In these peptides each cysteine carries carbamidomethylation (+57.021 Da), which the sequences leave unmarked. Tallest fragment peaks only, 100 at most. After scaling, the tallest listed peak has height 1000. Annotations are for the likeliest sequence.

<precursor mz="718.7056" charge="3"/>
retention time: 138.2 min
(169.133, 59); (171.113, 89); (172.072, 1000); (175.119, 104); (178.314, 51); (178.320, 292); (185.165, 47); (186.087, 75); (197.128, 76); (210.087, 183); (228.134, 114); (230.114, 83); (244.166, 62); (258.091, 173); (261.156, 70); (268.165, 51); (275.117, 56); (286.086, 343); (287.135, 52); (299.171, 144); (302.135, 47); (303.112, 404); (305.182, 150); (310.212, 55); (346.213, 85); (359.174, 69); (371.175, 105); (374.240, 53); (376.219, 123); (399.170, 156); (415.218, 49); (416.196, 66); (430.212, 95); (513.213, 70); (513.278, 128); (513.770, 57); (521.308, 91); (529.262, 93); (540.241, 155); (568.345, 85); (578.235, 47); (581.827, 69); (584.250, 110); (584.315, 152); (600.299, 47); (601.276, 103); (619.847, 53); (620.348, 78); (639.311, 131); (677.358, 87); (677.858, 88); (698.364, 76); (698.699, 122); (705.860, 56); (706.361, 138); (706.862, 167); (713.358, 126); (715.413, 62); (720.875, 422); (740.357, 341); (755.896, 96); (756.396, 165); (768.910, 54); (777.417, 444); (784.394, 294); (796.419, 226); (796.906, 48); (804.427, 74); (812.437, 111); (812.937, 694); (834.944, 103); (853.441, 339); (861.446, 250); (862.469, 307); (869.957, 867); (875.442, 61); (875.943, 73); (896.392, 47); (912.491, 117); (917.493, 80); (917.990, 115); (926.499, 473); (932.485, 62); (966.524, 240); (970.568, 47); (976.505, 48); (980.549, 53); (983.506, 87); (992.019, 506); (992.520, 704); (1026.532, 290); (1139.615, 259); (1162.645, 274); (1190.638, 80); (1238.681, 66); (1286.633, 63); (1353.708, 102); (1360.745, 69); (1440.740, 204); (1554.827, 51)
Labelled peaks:
y3 +SAK 305.182
y4 +A 376.219
y5 +H 513.278
y6 +A 584.315
y7 +E 713.358
y8 +A 784.394
y9 +K 912.491
y10 +N 1026.532
y10++ 513.770
y11 +L 1139.615
y12 +V 1238.681
y12++ 619.847
y13 +D 1353.708
y13++ 677.358
y14 +S 1440.740
y14++ 720.875
y15++ +L 777.417
y16++ +A 812.937
y17++ +N 869.957
y18++ +L 926.499
y19++ +M 992.019
b1 +[Carbamyl]-Q 172.072
b2 +M 303.112
b3 +L 416.196
b5 +NA 601.276
y15-NH3++ 768.910
y16-NH3++ 804.427
y17-NH3++ 861.446
y18-H2O++ 917.493
y18-NH3++ 917.990
y19-NH3++ 983.506
b2-NH3 286.086
b3-NH3 399.170
b4-NH3 513.213
b5-NH3 584.250
a2 275.117
NA internal 186.087
LN internal 228.134
ASA internal 230.114
LNA internal 299.171
SDV internal 302.135
MLN internal 359.174
LSDV internal 415.218
MLNA internal 430.212
y12++ 13C 620.348
y13++ 13C 677.858
y19++ 13C 992.520
Potential peptides:
  [Carbamyl]-QMLNALSDVLNKAEAHASAK | very likely
Mods: carbamylation on the N-terminus
Calculated monoisotopic mass: 2153.0899 Da
Intensity explained: 63%
Cleavages seen: 17 of 19
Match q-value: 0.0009
Neutral mass: 2153.095 Da
Order taken from the database: S18-K20

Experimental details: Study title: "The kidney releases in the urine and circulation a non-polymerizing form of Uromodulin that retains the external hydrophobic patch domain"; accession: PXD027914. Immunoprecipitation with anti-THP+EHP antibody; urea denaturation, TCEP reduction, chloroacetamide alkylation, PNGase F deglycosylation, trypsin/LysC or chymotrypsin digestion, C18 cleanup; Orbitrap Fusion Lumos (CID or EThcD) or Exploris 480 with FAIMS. Cleaved with trypsin. Fragmentation was carried out by HCD.